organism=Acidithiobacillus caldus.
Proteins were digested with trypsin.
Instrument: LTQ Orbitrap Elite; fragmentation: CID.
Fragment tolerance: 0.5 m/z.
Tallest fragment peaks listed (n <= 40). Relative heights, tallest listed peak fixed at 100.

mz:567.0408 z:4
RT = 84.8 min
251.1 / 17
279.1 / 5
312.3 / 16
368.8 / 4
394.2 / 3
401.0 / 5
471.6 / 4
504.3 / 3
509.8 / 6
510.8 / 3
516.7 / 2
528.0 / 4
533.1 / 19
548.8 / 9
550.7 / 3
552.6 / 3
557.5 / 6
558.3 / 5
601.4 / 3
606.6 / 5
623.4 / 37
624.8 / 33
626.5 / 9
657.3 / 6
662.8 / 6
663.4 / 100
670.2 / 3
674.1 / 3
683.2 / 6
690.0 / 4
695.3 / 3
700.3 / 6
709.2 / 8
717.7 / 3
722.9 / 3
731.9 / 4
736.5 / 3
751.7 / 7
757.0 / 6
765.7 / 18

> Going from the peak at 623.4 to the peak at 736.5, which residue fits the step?
gap=113.1; residue=leucine or isoleucine (L/I); residue mass=113.1

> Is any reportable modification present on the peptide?
No modifications to list.

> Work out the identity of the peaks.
[(251.1, "a2"), (279.1, "b2"), (312.3, "y2"), (394.2, "b3"), (533.1, "y9++"), (601.4, "b9++"), (623.4, "y5"), (624.8, "y15+++"), (670.2, "b5"), (736.5, "y6"), (765.7, "b12++")]

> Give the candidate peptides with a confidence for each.
  DYDYLDRLFSQIIPDVHR, 99%

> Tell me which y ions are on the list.
y2, y5, y6, y9 and y15.

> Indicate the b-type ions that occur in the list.
b2, b3, b5, b9 and b12.